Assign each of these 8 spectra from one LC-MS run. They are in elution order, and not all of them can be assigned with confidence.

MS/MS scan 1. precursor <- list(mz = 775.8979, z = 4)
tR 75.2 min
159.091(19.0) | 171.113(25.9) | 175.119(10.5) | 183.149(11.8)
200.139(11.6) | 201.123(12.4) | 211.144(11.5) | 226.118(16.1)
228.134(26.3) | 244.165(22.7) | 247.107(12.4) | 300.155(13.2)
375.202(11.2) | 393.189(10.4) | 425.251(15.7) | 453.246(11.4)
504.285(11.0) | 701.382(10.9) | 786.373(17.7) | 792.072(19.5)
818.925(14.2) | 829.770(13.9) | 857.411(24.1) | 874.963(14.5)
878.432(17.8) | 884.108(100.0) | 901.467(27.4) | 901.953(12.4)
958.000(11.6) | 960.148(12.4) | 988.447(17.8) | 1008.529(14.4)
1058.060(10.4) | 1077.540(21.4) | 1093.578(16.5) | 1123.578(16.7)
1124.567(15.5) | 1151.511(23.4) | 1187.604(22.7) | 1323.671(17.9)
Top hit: AVEMDIVPGRSPISVAAAAIYMASQASEHK as its M+1 isotope
Match probability: 0.60
Other contenders: none found
Measured neutral mass: 3099.562 Da (M+1 peak)
Fragment assignments:
159.091(19.0) [unassigned] | 171.113(25.9) [b2] | 175.119(10.5) [unassigned] | 183.149(11.8) [unassigned]
200.139(11.6) [unassigned] | 201.123(12.4) [unassigned] | 211.144(11.5) [unassigned] | 226.118(16.1) [unassigned]
228.134(26.3) [unassigned] | 244.165(22.7) [unassigned] | 247.107(12.4) [unassigned] | 300.155(13.2) [b3]
375.202(11.2) [unassigned] | 393.189(10.4) [unassigned] | 425.251(15.7) [unassigned] | 453.246(11.4) [unassigned]
504.285(11.0) [unassigned] | 701.382(10.9) [unassigned] | 786.373(17.7) [y7] | 792.072(19.5) [unassigned]
818.925(14.2) [unassigned] | 829.770(13.9) [unassigned] | 857.411(24.1) [y8] | 874.963(14.5) [unassigned]
878.432(17.8) [unassigned] | 884.108(100.0) [unassigned] | 901.467(27.4) [unassigned] | 901.953(12.4) [unassigned]
958.000(11.6) [unassigned] | 960.148(12.4) [unassigned] | 988.447(17.8) [y9] | 1008.529(14.4) [unassigned]
1058.060(10.4) [unassigned] | 1077.540(21.4) [unassigned] | 1093.578(16.5) [unassigned] | 1123.578(16.7) [unassigned]
1124.567(15.5) [unassigned] | 1151.511(23.4) [y10] | 1187.604(22.7) [unassigned] | 1323.671(17.9) [unassigned]

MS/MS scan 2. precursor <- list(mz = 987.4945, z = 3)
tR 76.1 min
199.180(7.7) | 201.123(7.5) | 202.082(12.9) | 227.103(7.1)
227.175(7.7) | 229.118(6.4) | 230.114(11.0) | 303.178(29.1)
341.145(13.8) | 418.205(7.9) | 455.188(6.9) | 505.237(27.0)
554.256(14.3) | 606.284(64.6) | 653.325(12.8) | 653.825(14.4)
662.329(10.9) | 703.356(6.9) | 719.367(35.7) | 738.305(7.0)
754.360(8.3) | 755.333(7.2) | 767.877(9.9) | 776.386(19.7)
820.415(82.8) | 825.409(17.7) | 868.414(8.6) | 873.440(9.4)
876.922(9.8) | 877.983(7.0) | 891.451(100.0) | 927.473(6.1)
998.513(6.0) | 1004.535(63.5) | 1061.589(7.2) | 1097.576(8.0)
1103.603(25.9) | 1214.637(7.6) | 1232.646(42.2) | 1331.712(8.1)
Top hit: MHMPC(cam)LEGIYQRLTRLQNLTSN(deam)QR
Match probability: 0.85
Other contenders: MHMPC(cam)LEGIYQRLTRLQNLTSNQ(deam)R, probability 0.05
PTMs: carbamidomethylation on C5 and deamidation on N22 | Calculated monoisotopic mass: 2959.4579 Da | Precursor mass error: +1.3 ppm | Backbone bonds with an ion: 7 of 23 | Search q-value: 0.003 | Measured neutral mass: 2959.462 Da
Fragment assignments (best match):
199.180(7.7) [unassigned] | 201.123(7.5) [unassigned] | 202.082(12.9) [unassigned] | 227.103(7.1) [unassigned]
227.175(7.7) [unassigned] | 229.118(6.4) [unassigned] | 230.114(11.0) [unassigned] | 303.178(29.1) [y2]
341.145(13.8) [unassigned] | 418.205(7.9) [y3] | 455.188(6.9) [unassigned] | 505.237(27.0) [y4]
554.256(14.3) [unassigned] | 606.284(64.6) [y5] | 653.325(12.8) [unassigned] | 653.825(14.4) [unassigned]
662.329(10.9) [unassigned] | 703.356(6.9) [unassigned] | 719.367(35.7) [y6] | 738.305(7.0) [unassigned]
754.360(8.3) [unassigned] | 755.333(7.2) [unassigned] | 767.877(9.9) [unassigned] | 776.386(19.7) [unassigned]
820.415(82.8) [unassigned] | 825.409(17.7) [unassigned] | 868.414(8.6) [unassigned] | 873.440(9.4) [unassigned]
876.922(9.8) [unassigned] | 877.983(7.0) [unassigned] | 891.451(100.0) [unassigned] | 927.473(6.1) [unassigned]
998.513(6.0) [unassigned] | 1004.535(63.5) [unassigned] | 1061.589(7.2) [unassigned] | 1097.576(8.0) [unassigned]
1103.603(25.9) [unassigned] | 1214.637(7.6) [unassigned] | 1232.646(42.2) [y20²⁺] | 1331.712(8.1) [y11]

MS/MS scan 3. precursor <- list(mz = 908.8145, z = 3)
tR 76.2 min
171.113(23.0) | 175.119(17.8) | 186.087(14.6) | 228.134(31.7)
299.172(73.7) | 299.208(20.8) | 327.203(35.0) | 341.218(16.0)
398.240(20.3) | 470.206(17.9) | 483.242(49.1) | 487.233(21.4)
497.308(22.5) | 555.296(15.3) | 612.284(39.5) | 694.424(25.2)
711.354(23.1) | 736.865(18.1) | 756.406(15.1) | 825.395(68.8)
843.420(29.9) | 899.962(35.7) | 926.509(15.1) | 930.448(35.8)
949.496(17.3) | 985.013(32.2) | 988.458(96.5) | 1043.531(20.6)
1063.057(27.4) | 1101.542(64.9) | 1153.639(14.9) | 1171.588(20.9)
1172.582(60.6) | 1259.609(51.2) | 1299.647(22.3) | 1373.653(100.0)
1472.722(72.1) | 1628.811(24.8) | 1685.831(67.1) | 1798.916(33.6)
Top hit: IGQMGLGVAVLGGVVNSALYNVEGGH(cam)R
Match probability: 0.70
Other contenders: none found
Measured neutral mass: 2723.422 Da
Fragment assignments:
171.113(23.0) [b2] | 175.119(17.8) [y1] | 186.087(14.6) [int GQ] | 228.134(31.7) [int GLG]
299.172(73.7) [b3] | 299.208(20.8) [unassigned] | 327.203(35.0) [int GLGV] | 341.218(16.0) [int LGVA]
398.240(20.3) [unassigned] | 470.206(17.9) [b5-NH3] | 483.242(49.1) [y4] | 487.233(21.4) [b5]
497.308(22.5) [unassigned] | 555.296(15.3) [unassigned] | 612.284(39.5) [y5] | 694.424(25.2) [unassigned]
711.354(23.1) [y6] | 736.865(18.1) [y13²⁺] | 756.406(15.1) [b8] | 825.395(68.8) [y7]
843.420(29.9) [y16²⁺] | 899.962(35.7) [y17²⁺] | 926.509(15.1) [b10] | 930.448(35.8) [unassigned]
949.496(17.3) [y18²⁺] | 985.013(32.2) [y19²⁺] | 988.458(96.5) [y8] | 1043.531(20.6) [unassigned]
1063.057(27.4) [y21²⁺] | 1101.542(64.9) [y9] | 1153.639(14.9) [b13] | 1171.588(20.9) [unassigned]
1172.582(60.6) [y10] | 1259.609(51.2) [y11] | 1299.647(22.3) [unassigned] | 1373.653(100.0) [y12]
1472.722(72.1) [y13] | 1628.811(24.8) [y15] | 1685.831(67.1) [y16] | 1798.916(33.6) [y17]

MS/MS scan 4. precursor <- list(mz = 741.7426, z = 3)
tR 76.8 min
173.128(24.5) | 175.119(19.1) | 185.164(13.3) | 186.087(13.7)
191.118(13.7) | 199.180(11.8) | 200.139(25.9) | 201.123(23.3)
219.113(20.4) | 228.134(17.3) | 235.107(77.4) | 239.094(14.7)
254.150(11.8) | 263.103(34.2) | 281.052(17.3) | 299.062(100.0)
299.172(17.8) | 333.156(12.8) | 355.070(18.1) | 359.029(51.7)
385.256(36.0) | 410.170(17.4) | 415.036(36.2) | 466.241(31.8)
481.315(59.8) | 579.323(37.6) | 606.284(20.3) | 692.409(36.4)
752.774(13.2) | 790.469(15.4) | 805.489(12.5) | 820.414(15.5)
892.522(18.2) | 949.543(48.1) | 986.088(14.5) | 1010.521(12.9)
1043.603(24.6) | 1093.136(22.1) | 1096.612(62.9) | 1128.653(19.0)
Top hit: TVGVAGSGAGIGTVFGSLIIGYAR
Match probability: 0.90
Other contenders: none found
PTMs: none | Calculated monoisotopic mass: 2222.2059 Da | Precursor mass error: +0.0 ppm | Backbone bonds with an ion: 9 of 23 | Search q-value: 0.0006 | Measured neutral mass: 2222.206 Da
Fragment assignments:
173.128(24.5) [a2] | 175.119(19.1) [y1] | 185.164(13.3) [unassigned] | 186.087(13.7) [int GAG]
191.118(13.7) [unassigned] | 199.180(11.8) [unassigned] | 200.139(25.9) [unassigned] | 201.123(23.3) [b2]
219.113(20.4) [unassigned] | 228.134(17.3) [int GVA] | 235.107(77.4) [unassigned] | 239.094(14.7) [unassigned]
254.150(11.8) [unassigned] | 263.103(34.2) [unassigned] | 281.052(17.3) [unassigned] | 299.062(100.0) [unassigned]
299.172(17.8) [int GAGI] | 333.156(12.8) [unassigned] | 355.070(18.1) [unassigned] | 359.029(51.7) [unassigned]
385.256(36.0) [unassigned] | 410.170(17.4) [unassigned] | 415.036(36.2) [unassigned] | 466.241(31.8) [y4]
481.315(59.8) [unassigned] | 579.323(37.6) [y5] | 606.284(20.3) [unassigned] | 692.409(36.4) [y6]
752.774(13.2) [unassigned] | 790.469(15.4) [unassigned] | 805.489(12.5) [y7] | 820.414(15.5) [unassigned]
892.522(18.2) [y8] | 949.543(48.1) [y9] | 986.088(14.5) [unassigned] | 1010.521(12.9) [b13-H2O]
1043.603(24.6) [unassigned] | 1093.136(22.1) [unassigned] | 1096.612(62.9) [y10] | 1128.653(19.0) [unassigned]

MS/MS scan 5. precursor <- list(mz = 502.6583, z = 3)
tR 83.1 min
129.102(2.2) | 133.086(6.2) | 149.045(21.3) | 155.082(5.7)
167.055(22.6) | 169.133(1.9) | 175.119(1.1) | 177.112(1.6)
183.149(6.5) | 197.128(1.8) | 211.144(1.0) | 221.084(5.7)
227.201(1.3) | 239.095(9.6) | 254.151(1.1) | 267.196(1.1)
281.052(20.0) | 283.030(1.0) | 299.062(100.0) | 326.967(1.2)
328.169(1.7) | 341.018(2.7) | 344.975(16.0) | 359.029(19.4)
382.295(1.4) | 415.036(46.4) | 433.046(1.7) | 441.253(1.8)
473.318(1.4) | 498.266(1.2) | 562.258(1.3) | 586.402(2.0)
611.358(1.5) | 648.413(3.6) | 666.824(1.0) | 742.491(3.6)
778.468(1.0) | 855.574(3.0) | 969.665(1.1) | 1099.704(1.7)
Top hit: PIPVMILGVLIGRK
Match probability: 0.85
Other contenders: none found
PTMs: none | Calculated monoisotopic mass: 1504.9527 Da | Precursor mass error: +0.2 ppm | Backbone bonds with an ion: 6 of 13 | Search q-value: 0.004 | Measured neutral mass: 1504.953 Da
Fragment assignments:
129.102(2.2) [y1-H2O] | 133.086(6.2) [unassigned] | 149.045(21.3) [unassigned] | 155.082(5.7) [unassigned]
167.055(22.6) [unassigned] | 169.133(1.9) [unassigned] | 175.119(1.1) [unassigned] | 177.112(1.6) [unassigned]
183.149(6.5) [a2] | 197.128(1.8) [unassigned] | 211.144(1.0) [b2] | 221.084(5.7) [unassigned]
227.201(1.3) [unassigned] | 239.095(9.6) [unassigned] | 254.151(1.1) [unassigned] | 267.196(1.1) [unassigned]
281.052(20.0) [unassigned] | 283.030(1.0) [unassigned] | 299.062(100.0) [unassigned] | 326.967(1.2) [unassigned]
328.169(1.7) [unassigned] | 341.018(2.7) [unassigned] | 344.975(16.0) [unassigned] | 359.029(19.4) [unassigned]
382.295(1.4) [unassigned] | 415.036(46.4) [unassigned] | 433.046(1.7) [unassigned] | 441.253(1.8) [unassigned]
473.318(1.4) [y4] | 498.266(1.2) [unassigned] | 562.258(1.3) [unassigned] | 586.402(2.0) [y5]
611.358(1.5) [unassigned] | 648.413(3.6) [y12²⁺] | 666.824(1.0) [unassigned] | 742.491(3.6) [y7]
778.468(1.0) [unassigned] | 855.574(3.0) [y8] | 969.665(1.1) [unassigned] | 1099.704(1.7) [y10]

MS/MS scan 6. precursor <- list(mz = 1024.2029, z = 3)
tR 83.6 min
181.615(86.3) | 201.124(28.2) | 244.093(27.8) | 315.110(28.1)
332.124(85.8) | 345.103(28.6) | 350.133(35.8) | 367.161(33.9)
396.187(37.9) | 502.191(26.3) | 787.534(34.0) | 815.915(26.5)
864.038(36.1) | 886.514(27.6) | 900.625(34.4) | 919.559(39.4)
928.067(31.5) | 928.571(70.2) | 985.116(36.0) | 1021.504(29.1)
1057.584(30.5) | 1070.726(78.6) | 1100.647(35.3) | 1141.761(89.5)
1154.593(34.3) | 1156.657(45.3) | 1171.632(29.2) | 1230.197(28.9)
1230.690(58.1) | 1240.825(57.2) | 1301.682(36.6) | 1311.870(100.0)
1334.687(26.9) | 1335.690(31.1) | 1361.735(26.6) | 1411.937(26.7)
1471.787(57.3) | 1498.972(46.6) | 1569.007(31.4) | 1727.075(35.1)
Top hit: DSFC(cam)TFNDDIQGTASVAVAGLLASLKIKK as its M+1 isotope
Match probability: 0.90
Other contenders: none found
PTMs: carbamidomethylation on C4 | Calculated monoisotopic mass: 3068.5852 Da | Backbone bonds with an ion: 12 of 28 | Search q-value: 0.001 | Measured neutral mass: 3069.587 Da (M+1 peak)
Fragment assignments:
181.615(86.3) [unassigned] | 201.124(28.2) [int SL] | 244.093(27.8) [unassigned] | 315.110(28.1) [unassigned]
332.124(85.8) [b3-H2O] | 345.103(28.6) [int NDD] | 350.133(35.8) [b3] | 367.161(33.9) [unassigned]
396.187(37.9) [unassigned] | 502.191(26.3) [unassigned] | 787.534(34.0) [y7] | 815.915(26.5) [unassigned]
864.038(36.1) [y18²⁺] | 886.514(27.6) [unassigned] | 900.625(34.4) [y8] | 919.559(39.4) [y19-NH3²⁺]
928.067(31.5) [y19²⁺] | 928.571(70.2) [y19²⁺ 13C] | 985.116(36.0) [unassigned] | 1021.504(29.1) [unassigned]
1057.584(30.5) [unassigned] | 1070.726(78.6) [y10] | 1100.647(35.3) [unassigned] | 1141.761(89.5) [y11]
1154.593(34.3) [unassigned] | 1156.657(45.3) [y23²⁺] | 1171.632(29.2) [unassigned] | 1230.197(28.9) [y24²⁺]
1230.690(58.1) [y24²⁺ 13C] | 1240.825(57.2) [y12] | 1301.682(36.6) [unassigned] | 1311.870(100.0) [y13]
1334.687(26.9) [unassigned] | 1335.690(31.1) [unassigned] | 1361.735(26.6) [unassigned] | 1411.937(26.7) [unassigned]
1471.787(57.3) [unassigned] | 1498.972(46.6) [unassigned] | 1569.007(31.4) [y16] | 1727.075(35.1) [y18]

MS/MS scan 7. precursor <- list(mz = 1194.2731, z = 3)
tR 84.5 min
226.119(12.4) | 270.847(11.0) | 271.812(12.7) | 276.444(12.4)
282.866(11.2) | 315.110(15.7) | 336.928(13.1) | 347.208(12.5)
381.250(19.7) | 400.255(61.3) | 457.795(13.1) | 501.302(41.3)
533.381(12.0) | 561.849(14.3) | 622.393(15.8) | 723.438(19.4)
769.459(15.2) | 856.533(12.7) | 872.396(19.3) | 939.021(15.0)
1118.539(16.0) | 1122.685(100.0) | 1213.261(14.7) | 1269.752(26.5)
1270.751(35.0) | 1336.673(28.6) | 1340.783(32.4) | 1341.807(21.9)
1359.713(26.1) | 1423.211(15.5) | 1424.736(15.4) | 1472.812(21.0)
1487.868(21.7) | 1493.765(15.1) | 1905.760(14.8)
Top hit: IATEGADVDFVAGVVC(cam)QSSDAFAFPGLLQLTPGVK as its M+1 isotope
Match probability: 0.60
Other contenders: none found
Measured neutral mass: 3579.797 Da (M+1 peak)
Fragment assignments:
226.119(12.4) [unassigned] | 270.847(11.0) [unassigned] | 271.812(12.7) [unassigned] | 276.444(12.4) [unassigned]
282.866(11.2) [unassigned] | 315.110(15.7) [unassigned] | 336.928(13.1) [unassigned] | 347.208(12.5) [unassigned]
381.250(19.7) [int PGLL] | 400.255(61.3) [y4] | 457.795(13.1) [unassigned] | 501.302(41.3) [y5]
533.381(12.0) [unassigned] | 561.849(14.3) [y11²⁺] | 622.393(15.8) [int PGLLQL] | 723.438(19.4) [unassigned]
769.459(15.2) [unassigned] | 856.533(12.7) [unassigned] | 872.396(19.3) [b9] | 939.021(15.0) [unassigned]
1118.539(16.0) [b11] | 1122.685(100.0) [y11] | 1213.261(14.7) [unassigned] | 1269.752(26.5) [y12]
1270.751(35.0) [y12 13C] | 1336.673(28.6) [unassigned] | 1340.783(32.4) [y13] | 1341.807(21.9) [unassigned]
1359.713(26.1) [unassigned] | 1423.211(15.5) [unassigned] | 1424.736(15.4) [unassigned] | 1472.812(21.0) [unassigned]
1487.868(21.7) [y14] | 1493.765(15.1) [unassigned] | 1905.760(14.8) [unassigned]

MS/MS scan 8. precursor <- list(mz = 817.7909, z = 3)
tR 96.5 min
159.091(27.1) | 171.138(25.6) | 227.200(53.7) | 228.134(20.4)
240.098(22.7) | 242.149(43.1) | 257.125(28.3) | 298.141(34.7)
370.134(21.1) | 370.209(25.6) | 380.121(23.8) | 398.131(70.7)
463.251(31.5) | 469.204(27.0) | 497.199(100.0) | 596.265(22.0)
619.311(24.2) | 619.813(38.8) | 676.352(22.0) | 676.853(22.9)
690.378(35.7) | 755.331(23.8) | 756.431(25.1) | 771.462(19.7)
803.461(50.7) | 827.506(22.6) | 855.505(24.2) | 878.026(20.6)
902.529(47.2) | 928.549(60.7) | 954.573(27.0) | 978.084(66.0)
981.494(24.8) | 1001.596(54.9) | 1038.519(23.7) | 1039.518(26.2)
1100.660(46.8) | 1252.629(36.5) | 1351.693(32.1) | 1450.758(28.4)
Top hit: ENGN(-nh3)VVTTLARNVVVVLNISTQK
Match probability: 0.40
Other contenders: EN(-nh3)GNVVTTLARNVVVVLNISTQK, probability 0.35
Measured neutral mass: 2450.351 Da
Fragment assignments (best match):
159.091(27.1) [unassigned] | 171.138(25.6) [unassigned] | 227.200(53.7) [unassigned] | 228.134(20.4) [int LN]
240.098(22.7) [unassigned] | 242.149(43.1) [unassigned] | 257.125(28.3) [unassigned] | 298.141(34.7) [unassigned]
370.134(21.1) [a4] | 370.209(25.6) [unassigned] | 380.121(23.8) [b4-H2O] | 398.131(70.7) [b4]
463.251(31.5) [y4] | 469.204(27.0) [a5] | 497.199(100.0) [b5] | 596.265(22.0) [b6]
619.311(24.2) [unassigned] | 619.813(38.8) [unassigned] | 676.352(22.0) [b13²⁺] | 676.853(22.9) [b13²⁺ 13C]
690.378(35.7) [y6] | 755.331(23.8) [unassigned] | 756.431(25.1) [unassigned] | 771.462(19.7) [unassigned]
803.461(50.7) [y7] | 827.506(22.6) [y15²⁺] | 855.505(24.2) [unassigned] | 878.026(20.6) [y16²⁺]
902.529(47.2) [y8] | 928.549(60.7) [y17²⁺] | 954.573(27.0) [unassigned] | 978.084(66.0) [y18²⁺]
981.494(24.8) [unassigned] | 1001.596(54.9) [y9] | 1038.519(23.7) [unassigned] | 1039.518(26.2) [unassigned]
1100.660(46.8) [y10] | 1252.629(36.5) [b12] | 1351.693(32.1) [b13] | 1450.758(28.4) [b14]

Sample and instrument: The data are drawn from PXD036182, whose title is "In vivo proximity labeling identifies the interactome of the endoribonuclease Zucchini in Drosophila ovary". The sample is from Drosophila melanogaster. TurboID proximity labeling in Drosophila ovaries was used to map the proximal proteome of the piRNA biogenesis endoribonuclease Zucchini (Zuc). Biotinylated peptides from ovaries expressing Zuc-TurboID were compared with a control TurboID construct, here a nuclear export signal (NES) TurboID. Sample details: material: ovary; genotype: transgenic Zucchini-TurboID; treatment: bait: Zucchini-TurboID; extract: streptavidin-enriched biotinylated peptides. Proteins were subjected to digestion with trypsin. Acquisition details: instrument Orbitrap Eclipse, fragmentation HCD.